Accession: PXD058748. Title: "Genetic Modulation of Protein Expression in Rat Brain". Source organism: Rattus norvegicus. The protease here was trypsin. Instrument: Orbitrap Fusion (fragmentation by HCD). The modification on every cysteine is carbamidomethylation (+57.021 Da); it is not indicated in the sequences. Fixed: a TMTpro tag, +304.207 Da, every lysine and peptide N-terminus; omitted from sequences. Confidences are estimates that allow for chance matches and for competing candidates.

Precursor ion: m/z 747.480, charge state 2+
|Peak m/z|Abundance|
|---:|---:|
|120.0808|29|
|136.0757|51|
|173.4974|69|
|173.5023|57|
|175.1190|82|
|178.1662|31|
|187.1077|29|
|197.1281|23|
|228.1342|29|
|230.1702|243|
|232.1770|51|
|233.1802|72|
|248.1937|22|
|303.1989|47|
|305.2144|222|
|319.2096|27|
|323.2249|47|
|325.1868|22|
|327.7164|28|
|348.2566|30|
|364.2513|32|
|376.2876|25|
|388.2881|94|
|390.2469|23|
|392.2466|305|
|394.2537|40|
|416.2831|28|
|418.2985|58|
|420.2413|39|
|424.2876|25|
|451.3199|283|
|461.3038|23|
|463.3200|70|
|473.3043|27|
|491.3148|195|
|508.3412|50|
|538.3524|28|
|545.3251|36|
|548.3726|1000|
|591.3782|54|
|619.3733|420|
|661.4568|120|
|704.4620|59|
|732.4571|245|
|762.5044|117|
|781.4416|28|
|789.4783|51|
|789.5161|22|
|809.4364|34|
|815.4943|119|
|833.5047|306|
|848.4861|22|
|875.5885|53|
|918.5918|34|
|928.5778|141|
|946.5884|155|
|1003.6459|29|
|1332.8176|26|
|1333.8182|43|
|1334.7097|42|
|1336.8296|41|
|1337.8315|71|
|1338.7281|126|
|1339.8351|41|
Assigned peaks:
451.32 y1 +K
548.37 y2 +P
661.46 y3 +L
762.50 y4 +T
875.59 y5 +I
1003.65 y6 +Q
392.25 b1 +S
491.31 b2 +V
619.37 b3 +Q
732.46 b4 +I
833.50 b5 +T
946.59 b6 +L
473.30 b2-H2O
815.49 b5-H2O
928.58 b6-H2O
364.25 a1
463.32 a2
591.38 a3
704.46 a4
918.59 a6
228.13 VQ internal
305.21 cleaved tag
Possible identities: {"SVQITLPK": "confident"}
Mods: only the fixed ones
Matched intensity: 67%
Measured neutral mass: 1492.945 Da